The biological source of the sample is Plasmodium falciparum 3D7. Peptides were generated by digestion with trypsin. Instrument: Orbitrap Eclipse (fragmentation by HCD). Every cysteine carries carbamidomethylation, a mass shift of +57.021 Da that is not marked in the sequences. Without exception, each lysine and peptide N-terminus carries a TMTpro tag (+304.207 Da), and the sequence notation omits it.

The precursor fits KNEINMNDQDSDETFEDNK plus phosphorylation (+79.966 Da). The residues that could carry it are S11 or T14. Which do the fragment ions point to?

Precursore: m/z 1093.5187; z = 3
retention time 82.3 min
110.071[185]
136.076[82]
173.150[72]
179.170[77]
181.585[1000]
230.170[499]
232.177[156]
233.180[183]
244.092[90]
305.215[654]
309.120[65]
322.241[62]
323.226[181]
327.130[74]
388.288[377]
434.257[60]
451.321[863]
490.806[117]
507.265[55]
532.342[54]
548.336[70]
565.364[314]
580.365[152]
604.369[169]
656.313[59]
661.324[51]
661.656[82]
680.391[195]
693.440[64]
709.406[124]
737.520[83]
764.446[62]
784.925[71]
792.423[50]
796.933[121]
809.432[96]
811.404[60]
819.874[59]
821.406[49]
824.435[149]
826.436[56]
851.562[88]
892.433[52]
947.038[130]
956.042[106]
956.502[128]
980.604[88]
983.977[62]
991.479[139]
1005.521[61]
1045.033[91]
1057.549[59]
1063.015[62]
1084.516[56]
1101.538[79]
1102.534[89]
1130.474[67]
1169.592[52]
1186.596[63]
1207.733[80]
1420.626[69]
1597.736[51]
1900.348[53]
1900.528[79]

Site: S11. Peptide: KNEINMNDQDS[Phospho]DETFEDNK. A modification at S11 accounts for y6+ at 1057.549 and y7+ at 1186.596, whereas one at T14 does not.

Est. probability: 0.99
Peak annotations:
m/z 451.321: y1+ +K
m/z 565.364: y2+ +N
m/z 680.391: y3+ +D
m/z 809.432: y4+ +E
m/z 956.502: y5+ +F
m/z 1057.549: y6+ +T
m/z 1186.596: y7+ +E
m/z 737.520: b1+ +K
m/z 851.562: b2+ +N
m/z 980.604: b3+ +E
m/z 490.806: b3++
m/z 1207.733: b5+ +IN
m/z 604.369: b5++
m/z 548.336: y2-NH3+
m/z 305.215: intact tag